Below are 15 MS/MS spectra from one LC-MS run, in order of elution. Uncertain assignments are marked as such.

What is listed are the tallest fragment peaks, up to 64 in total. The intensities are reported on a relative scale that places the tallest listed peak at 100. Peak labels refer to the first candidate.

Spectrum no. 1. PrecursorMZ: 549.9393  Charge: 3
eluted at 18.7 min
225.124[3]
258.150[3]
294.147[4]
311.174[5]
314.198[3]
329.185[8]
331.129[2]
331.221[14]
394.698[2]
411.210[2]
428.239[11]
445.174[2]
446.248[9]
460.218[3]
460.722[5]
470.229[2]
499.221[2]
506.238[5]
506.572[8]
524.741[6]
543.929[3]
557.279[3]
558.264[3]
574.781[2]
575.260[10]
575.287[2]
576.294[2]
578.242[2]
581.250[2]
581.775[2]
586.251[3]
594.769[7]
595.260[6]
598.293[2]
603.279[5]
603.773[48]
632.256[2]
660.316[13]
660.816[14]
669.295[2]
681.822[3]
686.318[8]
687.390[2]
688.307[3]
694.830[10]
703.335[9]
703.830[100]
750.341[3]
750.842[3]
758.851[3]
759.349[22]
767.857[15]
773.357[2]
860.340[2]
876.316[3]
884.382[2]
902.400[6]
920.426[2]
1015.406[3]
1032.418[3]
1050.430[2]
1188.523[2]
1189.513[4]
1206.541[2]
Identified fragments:
- y2 +RR, 331.221
- y3 +N(deam), 446.248
- y4 +E, 575.287
- y7^2+ +NTE, 460.218
- y8^2+ +E, 524.741
- y9^2+ +T, 575.260
- y10 +G, 1206.541
- y10^2+, 603.773
- y11^2+ +I, 660.316
- y12^2+ +S, 703.830
- y13^2+ +Q, 767.857
- b3 +LQS, 329.185
- y2-NH3, 314.198
- y3-H2O, 428.239
- y4-H2O, 557.279
- y4-NH3, 558.264
- y5-H2O, 686.318
- y7-NH3, 902.400
- y10-H2O, 1188.523
- y10-NH3, 1189.513
- y10-H2O^2+, 594.769
- y10-NH3^2+, 595.260
- y12-H2O^2+, 694.830
- y13-H2O^2+, 758.851
- y13-NH3^2+, 759.349
- b2-NH3, 225.124
- b3-H2O, 311.174
- precursor-H2O^3+, 543.929
- y11^2+ M+1, 660.816
Peptide call: LQSIGTENTEEN(deam)RR (confidence 0.99)
Cleavages seen: 10 of 13 | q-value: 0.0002

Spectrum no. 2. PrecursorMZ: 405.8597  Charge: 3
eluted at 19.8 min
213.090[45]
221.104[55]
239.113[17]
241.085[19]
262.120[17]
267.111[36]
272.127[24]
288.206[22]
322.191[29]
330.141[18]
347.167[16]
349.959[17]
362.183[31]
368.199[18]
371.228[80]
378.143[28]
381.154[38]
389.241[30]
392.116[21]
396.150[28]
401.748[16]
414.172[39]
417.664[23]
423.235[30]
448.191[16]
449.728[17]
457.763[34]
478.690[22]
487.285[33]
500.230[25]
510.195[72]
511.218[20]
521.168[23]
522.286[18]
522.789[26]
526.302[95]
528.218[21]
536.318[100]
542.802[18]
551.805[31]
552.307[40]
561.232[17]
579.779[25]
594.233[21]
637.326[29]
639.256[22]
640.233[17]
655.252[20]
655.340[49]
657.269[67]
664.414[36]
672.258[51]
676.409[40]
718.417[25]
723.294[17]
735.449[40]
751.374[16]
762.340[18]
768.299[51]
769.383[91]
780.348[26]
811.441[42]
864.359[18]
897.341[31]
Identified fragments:
- y3 +ELK, 389.241
- y4 +H, 526.302
- y5 +E, 655.340
- y6 +N, 769.383
- b5, 561.232
- b7^2+ +EH, 414.172
- b8^2+ +E, 478.690
- y3-H2O, 371.228
- y5-H2O, 637.326
- y6-H2O, 751.374
- y7-H2O^2+, 449.728
- b6-H2O, 672.258
- a3, 272.127
- int. EHE-H2O, 378.143
- int. NEH, 381.154
- int. EHE, 396.150
- int. NEHE, 510.195
- int. FNEH, 528.218
Peptide call: ST(-h2o)EFNEHELK (confidence 0.35) / S(-h2o)TEFNEHELK (confidence 0.25) / STE(-h2o)FNEHELK (confidence 0.20)
The peaks do not settle the modification site.

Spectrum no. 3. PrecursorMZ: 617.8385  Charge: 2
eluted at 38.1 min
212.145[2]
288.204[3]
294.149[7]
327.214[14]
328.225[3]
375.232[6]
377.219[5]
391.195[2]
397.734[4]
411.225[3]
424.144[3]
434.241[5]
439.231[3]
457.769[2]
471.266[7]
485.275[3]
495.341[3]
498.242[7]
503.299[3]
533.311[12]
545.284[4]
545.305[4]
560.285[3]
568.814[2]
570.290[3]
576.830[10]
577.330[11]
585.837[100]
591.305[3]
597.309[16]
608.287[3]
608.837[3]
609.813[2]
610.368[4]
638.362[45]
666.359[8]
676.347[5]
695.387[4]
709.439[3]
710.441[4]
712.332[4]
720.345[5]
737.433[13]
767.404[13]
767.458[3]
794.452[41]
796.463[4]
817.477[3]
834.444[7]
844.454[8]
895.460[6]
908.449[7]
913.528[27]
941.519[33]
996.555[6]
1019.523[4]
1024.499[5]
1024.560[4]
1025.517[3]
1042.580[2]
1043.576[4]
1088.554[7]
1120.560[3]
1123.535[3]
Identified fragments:
- y2 +M(ox)K, 294.149
- y4 +GF, 498.242
- y5 +V, 597.309
- y6 +D, 712.332
- y8 +PV, 908.449
- b3 +GLR, 327.214
- b6 +PVD, 638.362
- b7 +V, 737.433
- b8 +G, 794.452
- b8^2+, 397.734
- b9 +F, 941.519
- b9^2+, 471.266
- b10 +M(ox), 1088.554
- y3-CH4SO, 377.219
- y4-CH4SO, 434.241
- y5-CH4SO, 533.311
- y8-CH4SO, 844.454
- b10-CH4SO, 1024.560
- a6, 610.368
- a7, 709.439
- a9, 913.528
- precursor-CH4SO^2+, 585.837
- precursor-H2O^2+, 608.837
- int. PVDV, 411.225
Peptide call: GLRPVDVGFM(ox)K (confidence 0.99)
Cleavages seen: 7 of 10 | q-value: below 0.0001

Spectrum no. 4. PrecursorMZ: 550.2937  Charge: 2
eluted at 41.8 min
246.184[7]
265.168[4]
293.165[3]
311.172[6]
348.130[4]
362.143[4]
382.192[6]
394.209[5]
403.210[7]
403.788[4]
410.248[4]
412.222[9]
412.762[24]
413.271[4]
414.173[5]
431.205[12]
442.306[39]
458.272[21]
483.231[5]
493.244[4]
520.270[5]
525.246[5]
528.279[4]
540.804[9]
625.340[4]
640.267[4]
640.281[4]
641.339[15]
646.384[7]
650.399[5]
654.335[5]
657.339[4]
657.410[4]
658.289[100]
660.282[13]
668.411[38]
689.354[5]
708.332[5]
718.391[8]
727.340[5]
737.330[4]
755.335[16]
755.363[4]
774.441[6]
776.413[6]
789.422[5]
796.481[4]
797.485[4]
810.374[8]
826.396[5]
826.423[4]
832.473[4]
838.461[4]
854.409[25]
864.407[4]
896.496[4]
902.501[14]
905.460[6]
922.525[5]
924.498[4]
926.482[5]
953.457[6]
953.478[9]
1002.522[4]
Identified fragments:
- y2 +VK, 246.184
- y4 +PV, 442.306
- y7 +TMD, 789.422
- y8 +L, 902.501
- b3 +QS(-h2o)L, 311.172
- b4 +T, 412.222
- b6 +MD, 658.289
- b7 +P, 755.335
- b8 +V, 854.409
- b9 +V, 953.478
- b3-H2O, 293.165
- b4-H2O, 394.209
- b5-H2O, 525.246
- b6-H2O, 640.281
- b7-H2O, 737.330
Peptide call: QS(-h2o)LTMDPVVK (confidence 0.90)
Cleavages seen: 7 of 9 | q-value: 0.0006

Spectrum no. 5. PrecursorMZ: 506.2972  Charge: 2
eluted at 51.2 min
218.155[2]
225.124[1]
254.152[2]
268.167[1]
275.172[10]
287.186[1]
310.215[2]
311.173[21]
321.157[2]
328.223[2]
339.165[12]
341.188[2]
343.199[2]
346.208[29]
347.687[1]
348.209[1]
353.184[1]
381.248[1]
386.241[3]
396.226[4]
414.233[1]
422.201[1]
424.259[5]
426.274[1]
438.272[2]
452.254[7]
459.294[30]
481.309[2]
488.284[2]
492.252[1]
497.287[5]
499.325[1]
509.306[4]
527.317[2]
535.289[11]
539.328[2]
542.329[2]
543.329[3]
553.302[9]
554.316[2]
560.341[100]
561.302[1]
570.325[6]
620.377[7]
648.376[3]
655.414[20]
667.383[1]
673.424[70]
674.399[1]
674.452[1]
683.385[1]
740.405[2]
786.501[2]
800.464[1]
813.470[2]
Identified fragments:
- y3 +GAK, 275.172
- y4 +A, 346.208
- y5 +L, 459.294
- y6 +T, 560.341
- y7 +L, 673.424
- y8 +L, 786.501
- b4, 339.165
- b5 +L, 452.254
- b6 +T, 553.302
- y6-H2O, 542.329
- y7-H2O, 655.414
- b4-H2O, 321.157
- b6-H2O, 535.289
- b7-H2O, 648.376
- a4, 311.173
- a5, 424.259
- precursor-H2O^2+, 497.287
- int. LLT-H2O, 310.215
- int. LLT, 328.223
- int. TLAG, 343.199
Peptide call: (pyro)-EGGLLTLAGAK (confidence 0.75)

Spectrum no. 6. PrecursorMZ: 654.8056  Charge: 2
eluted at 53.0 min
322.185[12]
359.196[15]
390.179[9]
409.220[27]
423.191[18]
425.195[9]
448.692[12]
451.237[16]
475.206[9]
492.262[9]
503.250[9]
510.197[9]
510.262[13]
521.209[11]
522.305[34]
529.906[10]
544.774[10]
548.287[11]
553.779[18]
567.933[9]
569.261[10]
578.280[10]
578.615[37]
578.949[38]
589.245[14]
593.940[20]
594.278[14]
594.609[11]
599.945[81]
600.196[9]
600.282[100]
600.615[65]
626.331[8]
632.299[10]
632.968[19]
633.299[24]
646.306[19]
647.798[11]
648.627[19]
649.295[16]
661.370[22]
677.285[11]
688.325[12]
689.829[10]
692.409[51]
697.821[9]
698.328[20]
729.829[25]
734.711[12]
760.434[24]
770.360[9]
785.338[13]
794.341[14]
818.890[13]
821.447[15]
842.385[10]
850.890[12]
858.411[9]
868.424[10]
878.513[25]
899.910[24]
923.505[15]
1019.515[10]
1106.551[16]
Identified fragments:
- y3 +FSR, 409.220
- y4 +L, 522.305
- y6 +GL, 692.409
- y7 +E, 821.447
- y9 +DT(-h2o), 1019.515
- y9^2+, 510.262
- y10 +S, 1106.551
- y10^2+, 553.779
- y10-H2O^2+, 544.774
Peptide call: SDSDT(-h2o)EGLLFSR (confidence 0.45) / SDSD(-h2o)TEGLLFSR (confidence 0.35) / SDS(-h2o)DTEGLLFSR (confidence 0.10)
The peaks do not settle the modification site.

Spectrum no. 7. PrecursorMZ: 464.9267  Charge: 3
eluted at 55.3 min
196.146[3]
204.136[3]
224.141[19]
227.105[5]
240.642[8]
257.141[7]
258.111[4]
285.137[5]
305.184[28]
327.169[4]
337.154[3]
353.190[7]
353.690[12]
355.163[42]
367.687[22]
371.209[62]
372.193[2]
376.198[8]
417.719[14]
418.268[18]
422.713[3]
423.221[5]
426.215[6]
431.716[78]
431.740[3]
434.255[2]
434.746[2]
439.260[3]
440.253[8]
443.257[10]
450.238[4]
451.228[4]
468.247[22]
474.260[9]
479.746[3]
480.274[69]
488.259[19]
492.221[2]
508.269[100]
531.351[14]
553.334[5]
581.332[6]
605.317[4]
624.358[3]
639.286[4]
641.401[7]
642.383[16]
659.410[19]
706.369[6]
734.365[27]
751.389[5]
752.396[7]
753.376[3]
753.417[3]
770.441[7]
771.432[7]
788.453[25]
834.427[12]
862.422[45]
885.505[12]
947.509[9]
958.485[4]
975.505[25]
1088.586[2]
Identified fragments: none made
Peptide call: unknown

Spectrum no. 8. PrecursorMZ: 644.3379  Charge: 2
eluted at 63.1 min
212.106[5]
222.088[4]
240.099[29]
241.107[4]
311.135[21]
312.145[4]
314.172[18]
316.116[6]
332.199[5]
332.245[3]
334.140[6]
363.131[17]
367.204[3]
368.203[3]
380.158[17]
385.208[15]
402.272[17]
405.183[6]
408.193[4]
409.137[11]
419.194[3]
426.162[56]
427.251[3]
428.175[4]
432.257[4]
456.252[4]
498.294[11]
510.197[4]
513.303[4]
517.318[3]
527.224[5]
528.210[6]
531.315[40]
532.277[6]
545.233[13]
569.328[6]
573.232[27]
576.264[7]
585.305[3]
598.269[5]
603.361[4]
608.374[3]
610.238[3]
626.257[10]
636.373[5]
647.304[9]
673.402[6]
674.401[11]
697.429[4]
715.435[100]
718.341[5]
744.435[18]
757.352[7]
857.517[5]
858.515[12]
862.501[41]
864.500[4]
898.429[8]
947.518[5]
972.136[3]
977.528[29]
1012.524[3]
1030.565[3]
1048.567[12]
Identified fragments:
- y4, 402.272
- y5 +E, 531.315
- y7 +AI, 715.435
- y8 +F, 862.501
- y9 +D, 977.528
- y10 +A, 1048.567
- b2 +(pyro)-EQ, 240.099
- b3 +A, 311.135
- b4 +D, 426.162
- b5 +F, 573.232
- b7 +AI, 757.352
- y5-H2O, 513.303
- y7-H2O, 697.429
- y10-H2O, 1030.565
- b2-H2O, 222.088
- b4-NH3, 409.137
- b6-H2O, 626.257
- a2, 212.106
- a5, 545.233
- int. AIE, 314.172
- int. FAI, 332.199
- int. ADF, 334.140
- int. AIEA, 385.208
Peptide call: (pyro)-EQADFAIEALAK (confidence 0.60) / (pyro)-EQADFALEALAK (confidence 0.15)
Mass alone cannot separate the I and L versions.

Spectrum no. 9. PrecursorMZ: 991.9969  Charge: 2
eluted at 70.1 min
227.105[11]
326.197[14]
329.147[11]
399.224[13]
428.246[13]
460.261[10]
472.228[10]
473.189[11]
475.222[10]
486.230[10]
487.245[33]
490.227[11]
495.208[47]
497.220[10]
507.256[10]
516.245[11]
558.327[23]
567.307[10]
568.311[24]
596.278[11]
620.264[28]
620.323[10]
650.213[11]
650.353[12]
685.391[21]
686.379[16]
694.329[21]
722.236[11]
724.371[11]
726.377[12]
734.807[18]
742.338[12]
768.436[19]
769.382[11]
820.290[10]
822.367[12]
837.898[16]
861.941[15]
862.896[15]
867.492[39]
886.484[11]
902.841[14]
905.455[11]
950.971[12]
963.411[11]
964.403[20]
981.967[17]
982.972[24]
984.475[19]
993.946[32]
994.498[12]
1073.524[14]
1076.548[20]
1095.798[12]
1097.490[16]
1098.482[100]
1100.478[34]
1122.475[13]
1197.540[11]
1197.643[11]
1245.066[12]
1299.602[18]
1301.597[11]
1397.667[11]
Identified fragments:
- y5, 620.264
- y9, 1098.482
- y10 +V, 1197.540
- y12 +VT, 1397.667
- b5, 487.245
- b7 +VV, 685.391
- b6-H2O, 568.311
- b8-H2O, 768.436
- b9-H2O, 867.492
- precursor-H2O^2+, 982.972
Peptide call: TVTNAVVTVPAYFN(deam)DSQR (confidence 0.55) / TVTNAVVTVPAYFNDSQ(deam)R (confidence 0.20)
The peaks do not settle the modification site.

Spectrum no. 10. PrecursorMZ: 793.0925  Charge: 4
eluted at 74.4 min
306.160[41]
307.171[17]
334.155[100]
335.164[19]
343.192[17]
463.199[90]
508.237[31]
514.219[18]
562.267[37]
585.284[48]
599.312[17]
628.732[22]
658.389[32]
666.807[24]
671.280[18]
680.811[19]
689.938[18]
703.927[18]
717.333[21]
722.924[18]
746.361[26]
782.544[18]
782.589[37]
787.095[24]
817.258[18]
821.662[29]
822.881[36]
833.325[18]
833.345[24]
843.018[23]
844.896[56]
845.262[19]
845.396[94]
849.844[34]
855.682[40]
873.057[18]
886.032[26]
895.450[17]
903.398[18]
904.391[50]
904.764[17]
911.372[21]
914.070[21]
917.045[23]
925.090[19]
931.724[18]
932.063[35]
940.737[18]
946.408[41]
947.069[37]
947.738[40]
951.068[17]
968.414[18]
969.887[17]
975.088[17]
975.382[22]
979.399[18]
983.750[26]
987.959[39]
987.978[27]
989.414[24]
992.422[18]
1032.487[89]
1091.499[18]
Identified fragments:
- y5, 658.389
- y9, 1032.487
- y10^2+ +H, 585.284
- y11^2+ +Y, 666.807
- y12^2+ +T, 717.333
- y15^2+ +PTG, 844.896
- b2 +FW, 334.155
- b3 +E, 463.199
- b4 +V, 562.267
- y9-NH3^2+, 508.237
- a2, 306.160
- y15^2+ M+1, 845.396
Peptide call: FWEVISDEHGIDPTGTYHGDSDLQLER plus an iron(III) ion in place of three protons (+52.911 Da), site not determined (confidence 0.40)

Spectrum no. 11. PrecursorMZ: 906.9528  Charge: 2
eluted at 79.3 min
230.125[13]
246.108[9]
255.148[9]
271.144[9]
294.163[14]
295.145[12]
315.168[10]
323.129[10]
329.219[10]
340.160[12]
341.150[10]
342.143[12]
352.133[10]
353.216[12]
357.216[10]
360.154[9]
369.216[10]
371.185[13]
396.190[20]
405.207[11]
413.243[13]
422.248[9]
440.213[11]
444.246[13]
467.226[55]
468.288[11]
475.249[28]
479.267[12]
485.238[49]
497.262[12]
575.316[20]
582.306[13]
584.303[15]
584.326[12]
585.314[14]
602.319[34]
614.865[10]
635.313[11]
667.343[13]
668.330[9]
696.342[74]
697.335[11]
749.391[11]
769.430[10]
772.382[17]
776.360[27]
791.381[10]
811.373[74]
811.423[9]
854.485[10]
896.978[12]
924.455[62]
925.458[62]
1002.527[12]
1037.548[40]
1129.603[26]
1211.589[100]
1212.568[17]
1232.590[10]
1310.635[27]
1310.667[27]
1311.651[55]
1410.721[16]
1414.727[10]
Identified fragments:
- y4, 582.306
- y5 +N, 696.342
- y6 +N(deam), 811.373
- y7 +L, 924.455
- y8 +L, 1037.548
- y9 +C(pam), 1211.589
- y10 +V, 1310.667
- b3 +SGT, 246.108
- b7, 602.319
- b8 +C(pam), 776.360
- b10 +LL, 1002.527
- y2-NH3, 255.148
- b6-H2O, 485.238
- b7-H2O, 584.303
- int. ASVV, 357.216
- y7 M+1, 925.458
Peptide call: SGTASVVC(pam)LLN(deam)NFYPR (confidence 0.55) / SGTASVVC(pam)LLNN(deam)FYPR (confidence 0.40)
The peaks do not settle the modification site.

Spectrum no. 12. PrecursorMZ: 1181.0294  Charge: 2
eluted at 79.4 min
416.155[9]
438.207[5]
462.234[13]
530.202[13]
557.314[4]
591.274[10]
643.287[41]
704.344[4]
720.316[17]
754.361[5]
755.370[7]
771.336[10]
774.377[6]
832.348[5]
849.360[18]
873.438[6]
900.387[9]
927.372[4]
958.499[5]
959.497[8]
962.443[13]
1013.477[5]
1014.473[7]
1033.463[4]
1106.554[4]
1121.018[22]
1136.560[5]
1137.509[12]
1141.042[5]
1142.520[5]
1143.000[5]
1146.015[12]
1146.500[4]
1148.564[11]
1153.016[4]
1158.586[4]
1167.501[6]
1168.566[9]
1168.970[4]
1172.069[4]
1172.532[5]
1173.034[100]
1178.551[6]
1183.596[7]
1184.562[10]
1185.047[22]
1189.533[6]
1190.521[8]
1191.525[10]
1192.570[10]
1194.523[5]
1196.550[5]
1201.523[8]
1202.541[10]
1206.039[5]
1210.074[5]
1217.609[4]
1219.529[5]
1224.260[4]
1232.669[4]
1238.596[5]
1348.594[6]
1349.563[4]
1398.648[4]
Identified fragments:
- y4, 462.234
- y5 +E, 591.274
- y6 +E, 720.316
- y7 +E, 849.360
- y8 +L, 962.443
- y10 +EQ, 1219.529
- y11 +E, 1348.594
- b3 +(fo)-MQQ, 416.155
- b4 +N, 530.202
- b5 +I, 643.287
- b6 +Q, 771.336
- b7 +E, 900.387
- b8 +L, 1013.477
- b9 +E, 1142.520
- y7-NH3, 832.348
- y10-H2O, 1201.523
- y10-NH3, 1202.541
- precursor-NH3^2+, 1172.532
Peptide call: (fo)-MQQNIQELEEQLEEEESAR (confidence 0.90)
Cleavages seen: 12 of 18 | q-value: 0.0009

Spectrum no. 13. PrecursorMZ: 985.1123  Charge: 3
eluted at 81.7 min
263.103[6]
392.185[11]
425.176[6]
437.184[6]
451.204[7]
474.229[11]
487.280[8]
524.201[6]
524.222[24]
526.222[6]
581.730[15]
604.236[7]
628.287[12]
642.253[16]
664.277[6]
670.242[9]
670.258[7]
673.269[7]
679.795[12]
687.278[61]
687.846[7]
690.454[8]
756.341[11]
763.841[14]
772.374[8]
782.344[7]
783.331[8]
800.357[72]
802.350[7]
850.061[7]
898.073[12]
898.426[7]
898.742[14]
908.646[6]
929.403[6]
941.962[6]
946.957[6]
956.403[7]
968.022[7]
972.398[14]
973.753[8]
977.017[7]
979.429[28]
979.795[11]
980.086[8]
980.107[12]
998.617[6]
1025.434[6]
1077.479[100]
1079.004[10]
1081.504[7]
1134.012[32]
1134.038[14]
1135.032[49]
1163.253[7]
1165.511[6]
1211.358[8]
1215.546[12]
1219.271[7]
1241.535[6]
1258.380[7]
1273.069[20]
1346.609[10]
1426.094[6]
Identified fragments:
- y4, 474.229
- y9^2+, 581.730
- y11^2+ +PV, 679.795
- y13^2+ +PA, 763.841
- y17^2+, 972.398
- y19^2+ +PL, 1077.479
- y20^2+ +L, 1134.012
- y21^2+ +Y, 1215.546
- b2 +DF, 263.103
- b4 +FN, 524.222
- b5 +Y, 687.278
- b6 +L, 800.357
- b5-NH3, 670.258
- b6-H2O, 782.344
- b6-NH3, 783.331
- precursor-NH3^3+, 979.429
Peptide call: DFFNYLPLSSQDPAPVREC(triox)HDPSDR (confidence 0.35)

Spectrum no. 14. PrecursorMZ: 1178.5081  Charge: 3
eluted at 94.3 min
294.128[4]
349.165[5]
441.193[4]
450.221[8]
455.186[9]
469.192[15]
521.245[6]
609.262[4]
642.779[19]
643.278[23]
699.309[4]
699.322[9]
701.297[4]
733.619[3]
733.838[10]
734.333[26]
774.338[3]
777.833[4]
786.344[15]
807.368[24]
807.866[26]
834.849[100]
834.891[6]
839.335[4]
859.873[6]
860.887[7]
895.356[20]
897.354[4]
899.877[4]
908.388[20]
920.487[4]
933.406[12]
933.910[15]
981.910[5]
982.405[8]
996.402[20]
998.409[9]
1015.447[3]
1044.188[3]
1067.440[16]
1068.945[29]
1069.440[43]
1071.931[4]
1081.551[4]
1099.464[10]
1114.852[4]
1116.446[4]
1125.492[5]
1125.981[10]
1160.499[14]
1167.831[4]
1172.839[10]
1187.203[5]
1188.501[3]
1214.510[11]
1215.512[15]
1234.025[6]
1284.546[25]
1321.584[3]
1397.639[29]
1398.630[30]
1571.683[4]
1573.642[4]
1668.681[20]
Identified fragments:
- y2 +C(pam)R, 349.165
- y4 +AT, 521.245
- y8, 895.356
- y9 +T, 996.402
- y10 +A, 1067.440
- y11 +F, 1214.510
- y12^2+ +A, 643.278
- y26^2+, 1398.630
- b21^2+, 1160.499
- b22^2+ +F, 1234.025
- y21-H2O^2+, 1125.492
- y21-NH3^2+, 1125.981
- precursor-NH3^3+, 1172.839
- y11 M+1, 1215.512
Peptide call: QS(ph)FTGHVSDINAVSFFPNGYAFATGSDDATC(pam)R (confidence 0.25) / QSFTGHVSDINAVS(ph)FFPNGYAFATGSDDATC(pam)R (confidence 0.20) / QSFT(ph)GHVSDINAVSFFPNGYAFATGSDDATC(pam)R (confidence 0.15) / QSFTGHVS(ph)DINAVSFFPNGYAFATGSDDATC(pam)R (confidence 0.15)
The peaks do not settle the modification site.

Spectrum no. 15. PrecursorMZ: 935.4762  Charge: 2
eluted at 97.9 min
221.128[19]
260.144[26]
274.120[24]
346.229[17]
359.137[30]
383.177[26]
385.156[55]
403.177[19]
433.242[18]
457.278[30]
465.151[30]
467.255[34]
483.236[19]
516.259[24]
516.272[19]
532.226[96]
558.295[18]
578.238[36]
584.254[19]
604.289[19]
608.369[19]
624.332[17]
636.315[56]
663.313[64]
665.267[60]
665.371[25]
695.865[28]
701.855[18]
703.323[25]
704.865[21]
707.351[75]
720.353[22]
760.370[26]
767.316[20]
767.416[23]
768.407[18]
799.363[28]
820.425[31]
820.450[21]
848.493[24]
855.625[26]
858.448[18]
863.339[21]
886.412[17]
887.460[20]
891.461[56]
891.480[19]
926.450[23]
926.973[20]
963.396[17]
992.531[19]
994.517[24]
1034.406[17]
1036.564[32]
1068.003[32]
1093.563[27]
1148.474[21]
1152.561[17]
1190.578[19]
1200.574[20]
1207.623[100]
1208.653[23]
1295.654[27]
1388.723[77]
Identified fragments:
- y7, 848.493
- y9 +ST, 1036.564
- y11 +GN, 1207.623
- y15^2+, 820.450
- b6, 663.313
- b7 +G, 720.353
- b4-H2O, 385.156
- b5-H2O, 532.226
- a3, 274.120
- precursor-NH3^2+, 926.973
- int. ATFI, 433.242
Peptide call: (fo)-MAATFIGNSTAIQELFK (confidence 0.20) / MAAT(fo)FIGNSTAIQELFK (confidence 0.20)
The peaks do not settle the modification site.

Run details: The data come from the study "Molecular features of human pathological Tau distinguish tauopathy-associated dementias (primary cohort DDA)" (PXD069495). Sample organism: Homo sapiens. Digestion of the proteins employed trypsin. Run on timsTOF Pro.